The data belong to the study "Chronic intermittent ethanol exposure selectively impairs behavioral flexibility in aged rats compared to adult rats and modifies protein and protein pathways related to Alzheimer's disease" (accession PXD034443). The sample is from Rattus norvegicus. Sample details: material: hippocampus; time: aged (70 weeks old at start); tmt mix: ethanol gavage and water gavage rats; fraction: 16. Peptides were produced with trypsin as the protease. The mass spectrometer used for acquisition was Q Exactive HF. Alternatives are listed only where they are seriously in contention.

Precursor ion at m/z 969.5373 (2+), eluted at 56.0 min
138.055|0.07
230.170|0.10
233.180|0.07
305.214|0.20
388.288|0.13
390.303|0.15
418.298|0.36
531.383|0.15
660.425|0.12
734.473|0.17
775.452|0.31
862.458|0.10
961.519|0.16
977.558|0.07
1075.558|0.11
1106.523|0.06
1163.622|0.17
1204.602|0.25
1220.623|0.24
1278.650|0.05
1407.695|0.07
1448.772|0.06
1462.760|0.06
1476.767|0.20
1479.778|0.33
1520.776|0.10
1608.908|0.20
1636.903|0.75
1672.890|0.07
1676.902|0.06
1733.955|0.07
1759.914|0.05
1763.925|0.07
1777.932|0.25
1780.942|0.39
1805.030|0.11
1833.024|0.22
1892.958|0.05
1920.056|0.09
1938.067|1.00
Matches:
  (+304.21)-IIEN(+0.98)GENEK(+304.21)PVS, probability 99%
Mods: a TMTpro tag on the N-terminus, deamidation on N4 and a TMTpro tag on K9 | Calculated mass: 1937.0603 Da | Precursor mass error: -0.1 ppm | Matched intensity: 66% | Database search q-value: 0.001 | Protein match: Oligoribonuclease, mitochondrial (Rexo2, Q5U1X1) | Location: 226-237 | Neutral mass: 1937.060 Da
Labelled peaks:
m/z 1938.067: p
m/z 1636.903: b(9)
m/z 418.298: b(1)
m/z 775.452: b(4)
m/z 1204.602: b(8)
m/z 1833.024: b(11)
m/z 305.214: whole tag
m/z 1608.908: a(9)
m/z 1163.622: y(8)
m/z 734.473: y(4)
m/z 961.519: b(6)
m/z 531.383: b(2)
m/z 390.303: a(1)
m/z 660.425: b(3)
m/z 1075.558: b(7)
m/z 1805.030: a(11)
m/z 1520.776: y(11)
m/z 1733.955: b(10)
m/z 977.558: y(6)
m/z 1407.695: y(10)
m/z 1278.650: y(9)